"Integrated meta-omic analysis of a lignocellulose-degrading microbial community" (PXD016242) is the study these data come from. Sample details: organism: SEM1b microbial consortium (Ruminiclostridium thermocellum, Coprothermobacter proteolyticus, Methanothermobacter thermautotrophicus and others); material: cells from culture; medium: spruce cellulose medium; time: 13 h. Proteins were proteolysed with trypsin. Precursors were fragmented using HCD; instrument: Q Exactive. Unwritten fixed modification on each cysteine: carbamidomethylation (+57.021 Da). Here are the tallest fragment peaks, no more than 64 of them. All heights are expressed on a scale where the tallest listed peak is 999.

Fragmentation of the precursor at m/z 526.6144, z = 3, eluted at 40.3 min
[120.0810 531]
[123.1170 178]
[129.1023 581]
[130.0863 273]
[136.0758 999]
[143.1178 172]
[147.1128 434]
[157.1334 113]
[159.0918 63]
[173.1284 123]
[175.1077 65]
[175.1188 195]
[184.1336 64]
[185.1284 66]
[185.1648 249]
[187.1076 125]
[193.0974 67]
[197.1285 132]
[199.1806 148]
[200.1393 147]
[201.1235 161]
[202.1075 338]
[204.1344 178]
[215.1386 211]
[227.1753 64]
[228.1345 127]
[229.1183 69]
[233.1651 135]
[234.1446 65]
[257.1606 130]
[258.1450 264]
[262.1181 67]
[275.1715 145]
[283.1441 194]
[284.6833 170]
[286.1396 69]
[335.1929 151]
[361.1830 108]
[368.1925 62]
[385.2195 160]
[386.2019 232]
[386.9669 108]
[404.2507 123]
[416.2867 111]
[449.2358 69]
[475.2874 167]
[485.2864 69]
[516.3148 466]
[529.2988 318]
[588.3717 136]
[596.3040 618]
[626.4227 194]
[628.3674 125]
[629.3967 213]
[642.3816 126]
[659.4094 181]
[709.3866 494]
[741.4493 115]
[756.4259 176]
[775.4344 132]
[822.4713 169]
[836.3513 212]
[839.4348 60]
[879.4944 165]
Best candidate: M(ox)PFIDTDLLIQQK
Match probability: 0.90
Mods: oxidation on M1
Chemical formula: C71H116N16O22S
Calculated monoisotopic mass: 1576.8171 Da
Matched intensity: 29%
Backbone bonds with an ion: 5 of 12
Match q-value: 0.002
Protein: Shikimate kinase (aroK, A3DI60)
Position in protein: 29-41
Protein's organism: Acetivibrio thermocellus
Ions assigned:
[120.0810 531] [Imm-F]
[123.1170 178] [?]
[129.1023 581] [y1-H2O]
[130.0863 273] [y1-NH3]
[136.0758 999] [?]
[143.1178 172] [?]
[147.1128 434] [y1]
[157.1334 113] [?]
[159.0918 63] [?]
[173.1284 123] [?]
[175.1077 65] [?]
[175.1188 195] [?]
[184.1336 64] [?]
[185.1284 66] [?]
[185.1648 249] [?]
[187.1076 125] [?]
[193.0974 67] [?]
[197.1285 132] [?]
[199.1806 148] [?]
[200.1393 147] [?]
[201.1235 161] [?]
[202.1075 338] [?]
[204.1344 178] [?]
[215.1386 211] [?]
[227.1753 64] [?]
[228.1345 127] [?]
[229.1183 69] [?]
[233.1651 135] [?]
[234.1446 65] [?]
[257.1606 130] [y2-H2O]
[258.1450 264] [y2-NH3]
[262.1181 67] [?]
[275.1715 145] [y2]
[283.1441 194] [?]
[284.6833 170] [?]
[286.1396 69] [?]
[335.1929 151] [?]
[361.1830 108] [?]
[368.1925 62] [?]
[385.2195 160] [y3-H2O]
[386.2019 232] [y3-NH3]
[386.9669 108] [?]
[404.2507 123] [?]
[416.2867 111] [?]
[449.2358 69] [?]
[475.2874 167] [?]
[485.2864 69] [?]
[516.3148 466] [y4]
[529.2988 318] [?]
[588.3717 136] [?]
[596.3040 618] [?]
[626.4227 194] [?]
[628.3674 125] [?]
[629.3967 213] [y5]
[642.3816 126] [?]
[659.4094 181] [?]
[709.3866 494] [?]
[741.4493 115] [?]
[756.4259 176] [?]
[775.4344 132] [?]
[822.4713 169] [?]
[836.3513 212] [b7]
[839.4348 60] [?]
[879.4944 165] [?]